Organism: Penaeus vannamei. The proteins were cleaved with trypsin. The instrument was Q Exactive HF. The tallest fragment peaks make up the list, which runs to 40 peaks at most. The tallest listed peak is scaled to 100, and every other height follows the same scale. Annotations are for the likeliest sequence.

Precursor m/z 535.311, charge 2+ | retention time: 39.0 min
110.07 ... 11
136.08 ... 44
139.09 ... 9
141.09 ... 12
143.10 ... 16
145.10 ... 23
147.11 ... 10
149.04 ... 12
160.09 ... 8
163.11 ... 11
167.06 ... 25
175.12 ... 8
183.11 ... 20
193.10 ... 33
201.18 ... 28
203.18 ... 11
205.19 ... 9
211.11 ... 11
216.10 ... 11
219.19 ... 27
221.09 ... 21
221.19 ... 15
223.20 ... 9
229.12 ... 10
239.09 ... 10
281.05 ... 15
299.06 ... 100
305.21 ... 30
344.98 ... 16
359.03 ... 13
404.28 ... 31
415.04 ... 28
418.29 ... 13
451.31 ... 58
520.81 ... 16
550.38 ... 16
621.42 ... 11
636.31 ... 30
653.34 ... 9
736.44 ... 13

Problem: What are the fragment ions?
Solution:
- 451.31: y1 +K[iTRAQ8plex]
- 550.38: y2 +V
- 621.42: y3 +A
- 736.44: y4 +D
- 221.09: b2 +GY
- 193.10: a2
- 136.08: immonium Y
- 305.21: tag ion

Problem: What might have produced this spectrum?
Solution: GYLDAVK[iTRAQ8plex] [confident]

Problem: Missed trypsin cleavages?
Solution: The peptide contains none.

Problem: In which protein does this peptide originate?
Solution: beta-N-acetylhexosaminidase (C7M84_017251, A0A423SKW6), residues 88 to 94.